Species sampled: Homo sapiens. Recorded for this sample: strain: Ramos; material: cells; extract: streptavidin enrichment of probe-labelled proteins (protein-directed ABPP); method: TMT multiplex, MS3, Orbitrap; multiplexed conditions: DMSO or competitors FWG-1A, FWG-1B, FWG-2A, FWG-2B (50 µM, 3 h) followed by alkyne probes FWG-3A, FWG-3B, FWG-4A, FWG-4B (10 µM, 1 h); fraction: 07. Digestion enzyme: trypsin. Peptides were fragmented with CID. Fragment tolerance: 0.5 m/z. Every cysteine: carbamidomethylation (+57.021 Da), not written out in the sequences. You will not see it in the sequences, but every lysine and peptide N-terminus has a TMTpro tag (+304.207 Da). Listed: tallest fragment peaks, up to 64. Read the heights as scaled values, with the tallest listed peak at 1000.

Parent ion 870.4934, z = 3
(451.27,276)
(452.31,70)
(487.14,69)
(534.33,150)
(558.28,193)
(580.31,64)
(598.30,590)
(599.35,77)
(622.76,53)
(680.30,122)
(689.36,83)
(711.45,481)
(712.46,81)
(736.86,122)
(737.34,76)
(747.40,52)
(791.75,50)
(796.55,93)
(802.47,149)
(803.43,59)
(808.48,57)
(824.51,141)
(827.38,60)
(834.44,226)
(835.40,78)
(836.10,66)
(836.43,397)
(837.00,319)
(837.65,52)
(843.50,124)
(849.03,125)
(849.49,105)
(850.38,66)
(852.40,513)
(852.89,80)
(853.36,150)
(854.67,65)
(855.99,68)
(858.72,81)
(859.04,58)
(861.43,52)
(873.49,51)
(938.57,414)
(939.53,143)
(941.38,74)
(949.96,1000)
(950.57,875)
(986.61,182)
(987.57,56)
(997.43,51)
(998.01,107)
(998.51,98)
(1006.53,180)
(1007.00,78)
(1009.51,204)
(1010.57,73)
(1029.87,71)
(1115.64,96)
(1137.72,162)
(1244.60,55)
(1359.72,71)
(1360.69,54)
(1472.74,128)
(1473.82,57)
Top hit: EAALLALEEDIQANLIM[Oxidation]K
Confidence: 99%
Mods: oxidation on M17; Calculated mass: 2608.4643 Da; Precursor error: -2.3 ppm; Intensity explained: 59%; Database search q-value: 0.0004; Source protein: ATPase family gene 2 protein homolog A (AFG2A, Q8NB90); Protein's organism: Homo sapiens
Annotation: 451.27 is y1; 452.31 is y1 13C; 558.28 is b3-H2O or b8++; 580.31 is y2-H2O; 598.30 is y2; 599.35 is y2 13C; 622.76 is b9++; 680.30 is b10++; 689.36 is b4; 711.45 is y3; 712.46 is y3 13C; 736.86 is b11++; 802.47 is b5; 824.51 is y4; 836.43 is b13++; 873.49 is b6; 938.57 is y5; 939.53 is y5 13C; 949.96 is b15++; 986.61 is b7; 987.57 is b7 13C; 998.01 is b16-H2O++ or b16-NH3++; 1006.53 is b16++; 1009.51 is y6; 1010.57 is y6 13C; 1115.64 is b8; 1137.72 is y7; 1244.60 is b9; 1359.72 is b10; 1360.69 is b10 13C; 1472.74 is b11; 1473.82 is b11 13C